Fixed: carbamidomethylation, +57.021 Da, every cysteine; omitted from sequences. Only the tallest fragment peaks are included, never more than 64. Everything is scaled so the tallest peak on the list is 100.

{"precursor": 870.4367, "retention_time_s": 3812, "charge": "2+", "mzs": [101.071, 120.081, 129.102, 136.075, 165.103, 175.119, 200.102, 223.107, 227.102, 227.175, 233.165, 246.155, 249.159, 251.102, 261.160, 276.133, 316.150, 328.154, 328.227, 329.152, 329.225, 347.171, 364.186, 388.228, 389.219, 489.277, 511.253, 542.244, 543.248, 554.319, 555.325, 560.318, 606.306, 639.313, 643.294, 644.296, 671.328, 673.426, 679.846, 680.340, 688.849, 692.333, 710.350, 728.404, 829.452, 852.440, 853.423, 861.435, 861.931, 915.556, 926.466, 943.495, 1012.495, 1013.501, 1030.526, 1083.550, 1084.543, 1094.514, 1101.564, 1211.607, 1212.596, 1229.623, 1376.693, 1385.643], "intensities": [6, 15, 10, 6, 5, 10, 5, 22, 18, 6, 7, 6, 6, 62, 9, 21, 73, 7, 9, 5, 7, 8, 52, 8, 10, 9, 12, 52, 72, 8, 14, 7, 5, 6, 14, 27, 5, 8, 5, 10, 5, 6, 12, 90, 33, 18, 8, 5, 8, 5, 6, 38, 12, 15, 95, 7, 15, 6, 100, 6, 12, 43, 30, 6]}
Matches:
- SYIFQASNTPAATAAAR (prob. 99%)
Formula: C76H118N22O25; Explained intensity: 67%; Backbone bonds with an ion: 13 of 16; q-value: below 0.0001; Taxon: Bacteroides intestinalis; Residues the ladder does not order: S1-Y2, P10-A11
Peak identities:
y1: 175.119
y2: 246.155
y4: 388.228
y5: 489.277
y6: 560.318
y8: 728.404
y9: 829.452
y10: 943.495
y11: 1030.526
y12: 1101.564
y13: 1229.623
y14: 1376.693
y14 2+: 688.849
b2: 251.102
b3: 364.186
b4: 511.253
b5: 639.313
b6: 710.350
y10-NH3: 926.466
y11-NH3: 1013.501
y12-H2O: 1083.550
y12-NH3: 1084.543
y13-H2O: 1211.607
y13-NH3: 1212.596
y13-H2O 2+: 606.306
y14-H2O 2+: 679.846
y14-NH3 2+: 680.340
b6-H2O: 692.333
a2: 223.107
precursor-H2O 2+: 861.435
precursor-NH3 2+: 861.931
internal QA: 200.102
internal IF-CO: 233.165
internal IF: 261.160
internal FQ: 276.133
internal FQA: 347.171
internal IFQ: 389.219
immonium Q: 101.071
immonium F: 120.081
immonium Y: 136.075

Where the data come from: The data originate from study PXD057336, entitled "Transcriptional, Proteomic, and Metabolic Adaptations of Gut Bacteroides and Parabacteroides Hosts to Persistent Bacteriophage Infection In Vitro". Peptides were produced with trypsin as the protease. Peptides were fragmented with HCD and the spectra were recorded on Orbitrap Exploris 480.